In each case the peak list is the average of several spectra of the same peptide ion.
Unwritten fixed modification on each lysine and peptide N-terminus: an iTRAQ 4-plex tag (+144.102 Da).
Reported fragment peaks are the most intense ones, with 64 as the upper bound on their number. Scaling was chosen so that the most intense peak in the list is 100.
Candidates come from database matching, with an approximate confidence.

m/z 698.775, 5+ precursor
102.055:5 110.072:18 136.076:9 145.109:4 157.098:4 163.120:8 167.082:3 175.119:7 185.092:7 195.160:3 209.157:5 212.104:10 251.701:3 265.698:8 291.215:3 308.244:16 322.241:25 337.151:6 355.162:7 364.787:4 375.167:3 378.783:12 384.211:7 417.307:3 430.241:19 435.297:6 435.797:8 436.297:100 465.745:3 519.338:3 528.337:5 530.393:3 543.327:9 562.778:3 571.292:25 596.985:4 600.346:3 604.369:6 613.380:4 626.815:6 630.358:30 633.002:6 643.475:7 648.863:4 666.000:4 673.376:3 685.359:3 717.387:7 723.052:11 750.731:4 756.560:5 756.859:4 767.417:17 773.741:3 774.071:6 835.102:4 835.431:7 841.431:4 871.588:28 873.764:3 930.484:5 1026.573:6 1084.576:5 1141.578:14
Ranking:
1. KLLLDPSST[+79.9663]PTKALNGAEPNYHSLPSAR [uncertain, 45%]
2. KLLLDPSS[+79.9663]TPTKALNGAEPNYHSLPSAR [outside chance, 30%]
3. KLLLDPS[+79.9663]STPTKALNGAEPNYHSLPSAR [outside chance, 20%]
The fragments leave the site open.
Protein's organism: Mus musculus
Fragment ions (best match): 102.055 is imm. E, 110.072 is imm. H, 136.076 is imm. Y, 145.109 is intact tag, 157.098 is internal PS-CO, 167.082 is internal PS-H2O, 175.119 is y1, 185.092 is internal PS, 209.157 is b1++, 212.104 is internal PN, 265.698 is b2++, 322.241 is b3++, 355.162 is internal GAEP, 375.167 is internal PNY, 378.783 is b4++, 384.211 is y7++, 417.307 is b1, 430.241 is y4, 436.297 is b5++, 465.745 is y8++, 519.338 is b7-H2O++, 528.337 is b7++, 530.393 is b2, 543.327 is y5, 562.778 is y10-NH3++, 571.292 is y10++, 613.380 is b9-H3PO4++, 626.815 is y11-H2O++, 630.358 is y6, 643.475 is b3, 723.052 is y19+++, 756.560 is b4, 756.859 is y14++, 767.417 is y7, 871.588 is b5, 873.764 is y23+++, 930.484 is y8, 1141.578 is y10

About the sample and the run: The sample derives from Mus musculus. The spectra were recorded with HCD fragmentation.